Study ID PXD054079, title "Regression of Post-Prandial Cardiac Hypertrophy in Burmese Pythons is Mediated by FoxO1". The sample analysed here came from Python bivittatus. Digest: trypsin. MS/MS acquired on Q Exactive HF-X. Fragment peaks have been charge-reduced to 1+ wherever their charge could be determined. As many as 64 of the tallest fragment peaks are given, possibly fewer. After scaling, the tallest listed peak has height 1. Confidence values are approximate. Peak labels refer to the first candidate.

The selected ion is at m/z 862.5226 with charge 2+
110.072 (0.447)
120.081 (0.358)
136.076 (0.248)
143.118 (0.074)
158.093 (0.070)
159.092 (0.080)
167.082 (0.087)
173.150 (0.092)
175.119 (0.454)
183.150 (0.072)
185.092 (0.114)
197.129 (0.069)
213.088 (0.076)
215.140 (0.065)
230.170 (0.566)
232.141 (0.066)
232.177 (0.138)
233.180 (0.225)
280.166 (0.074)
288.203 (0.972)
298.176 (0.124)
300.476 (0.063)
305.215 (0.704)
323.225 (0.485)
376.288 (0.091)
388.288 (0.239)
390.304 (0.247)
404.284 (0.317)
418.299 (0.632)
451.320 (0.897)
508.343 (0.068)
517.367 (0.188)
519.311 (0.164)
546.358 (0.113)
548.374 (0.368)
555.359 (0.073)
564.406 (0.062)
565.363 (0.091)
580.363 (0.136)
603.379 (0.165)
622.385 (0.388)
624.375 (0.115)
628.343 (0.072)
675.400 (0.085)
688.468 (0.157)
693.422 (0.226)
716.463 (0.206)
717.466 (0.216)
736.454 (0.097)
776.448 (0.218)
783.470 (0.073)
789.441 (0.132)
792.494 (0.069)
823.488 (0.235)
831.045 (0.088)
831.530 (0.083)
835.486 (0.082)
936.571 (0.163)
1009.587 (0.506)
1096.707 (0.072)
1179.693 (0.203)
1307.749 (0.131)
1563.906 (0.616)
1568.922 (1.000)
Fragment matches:
- 175.12: y1 +R
- 288.20: y2 +I
- 628.34: y6
- 418.30: b1 +[TMTpro]-L
- 546.36: b2 +Q
- 603.38: b3 +G
- 716.46: b4 +L
- 1096.71: b8
- 158.09: y1-NH3
- 390.30: a1
- 688.47: a4
- 305.22: intact tag
Best hit: [TMTpro]-LQGLPLVAGPADIR
How sure: high
Explained intensity: 26%
Backbone bonds with an ion: 7 of 13
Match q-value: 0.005
Protein's organism: Python bivittatus
Residues the ladder does not order: P5-A8, G9-D12